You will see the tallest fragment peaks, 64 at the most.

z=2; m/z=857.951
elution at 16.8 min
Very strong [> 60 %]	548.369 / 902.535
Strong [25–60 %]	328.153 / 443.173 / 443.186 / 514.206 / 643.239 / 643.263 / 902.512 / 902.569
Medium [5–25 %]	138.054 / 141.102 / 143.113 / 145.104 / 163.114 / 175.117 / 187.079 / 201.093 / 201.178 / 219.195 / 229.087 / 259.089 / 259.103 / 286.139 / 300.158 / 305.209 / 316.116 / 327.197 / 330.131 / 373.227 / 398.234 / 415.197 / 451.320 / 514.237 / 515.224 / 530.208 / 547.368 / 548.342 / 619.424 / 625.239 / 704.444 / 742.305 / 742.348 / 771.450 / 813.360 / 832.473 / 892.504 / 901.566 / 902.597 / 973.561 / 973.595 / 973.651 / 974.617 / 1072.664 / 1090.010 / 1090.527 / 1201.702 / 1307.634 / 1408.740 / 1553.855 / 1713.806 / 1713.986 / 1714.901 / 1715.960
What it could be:
1. (ac)-ADVDAEVAPTGVPK(itraq8)	99%
Theoretical neutral mass: 1713.9092 Da; Explained intensity: 45%; Backbone bonds with an ion: 8 of 13; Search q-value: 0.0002; From protein: 40S ribosomal protein S15 (Ahy_A02g008886, A0A445A988); Protein's organism: Arachis hypogaea
Explained peaks:
mz,ion
451.320,y1
548.369,y2
902.569,y6
973.595,y7
1072.664,y8
1201.702,y9
328.153,b3
443.173,b4
514.206,b5
643.263,b6
813.360,b8
625.239,b6-H2O
300.158,a3
1714.901,p
286.139,internal VDA
316.116,internal DAE
330.131,internal DVD
305.209,cleaved tag

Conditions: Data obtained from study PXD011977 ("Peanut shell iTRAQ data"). Taxonomy: Arachis hypogaea. Recorded for this sample: run type: fraction series; material: shell; extract: high-pH reversed-phase peptide fraction; itraq channels: mixed treatment conditions. The digestion used trypsin. Acquired on TripleTOF 5600.